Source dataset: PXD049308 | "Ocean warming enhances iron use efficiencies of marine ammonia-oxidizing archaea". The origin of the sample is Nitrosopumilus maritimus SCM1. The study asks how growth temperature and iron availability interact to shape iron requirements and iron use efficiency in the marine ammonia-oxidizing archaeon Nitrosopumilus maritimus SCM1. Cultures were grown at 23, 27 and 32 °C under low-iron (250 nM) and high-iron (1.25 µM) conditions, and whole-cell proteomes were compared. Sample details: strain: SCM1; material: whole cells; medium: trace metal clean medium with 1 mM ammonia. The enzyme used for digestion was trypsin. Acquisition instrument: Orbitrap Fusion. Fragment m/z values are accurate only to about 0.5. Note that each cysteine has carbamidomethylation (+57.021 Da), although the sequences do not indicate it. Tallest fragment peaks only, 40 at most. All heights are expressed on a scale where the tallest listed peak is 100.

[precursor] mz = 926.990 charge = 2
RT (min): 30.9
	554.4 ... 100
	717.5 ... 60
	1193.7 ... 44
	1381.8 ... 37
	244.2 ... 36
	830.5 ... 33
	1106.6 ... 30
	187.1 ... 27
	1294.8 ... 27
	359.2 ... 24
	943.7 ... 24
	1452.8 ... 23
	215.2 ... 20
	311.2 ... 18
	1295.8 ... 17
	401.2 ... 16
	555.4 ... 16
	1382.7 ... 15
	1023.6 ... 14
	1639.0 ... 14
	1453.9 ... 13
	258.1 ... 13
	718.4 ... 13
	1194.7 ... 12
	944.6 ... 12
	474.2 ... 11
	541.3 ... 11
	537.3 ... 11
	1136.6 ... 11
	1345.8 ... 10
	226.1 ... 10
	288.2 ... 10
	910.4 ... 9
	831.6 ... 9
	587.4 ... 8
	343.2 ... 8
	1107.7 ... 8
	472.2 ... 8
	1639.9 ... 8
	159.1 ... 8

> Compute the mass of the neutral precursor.
1851.965 Da, calculated as (m/z − 1.00728) × 2.

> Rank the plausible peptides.
ITGEASTSYLIYPNVPK
Chance of being right: 0.99

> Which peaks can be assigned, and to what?
343.2: y3
554.4: y5
717.5: y6
830.5: y7
943.7: y8
1106.6: y9
1193.7: y10
1294.8: y11
1381.8: y12
1452.8: y13
1639.0: y15
215.2: b2
401.2: b4
472.2: b5
910.4: b9
1023.6: b10
1136.6: b11
226.1: y2-18
537.3: y5-17
541.3: b6-18
187.1: a2
244.2: y2 or a3
555.4: y5 iso1
718.4: y6 iso1
831.6: y7 iso1
944.6: y8 iso1
1107.7: y9 iso1
1194.7: y10 iso1
1295.8: y11 iso1
1382.7: y12 iso1
1453.9: y13 iso1
1639.9: y15 iso1

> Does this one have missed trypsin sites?
No missed sites.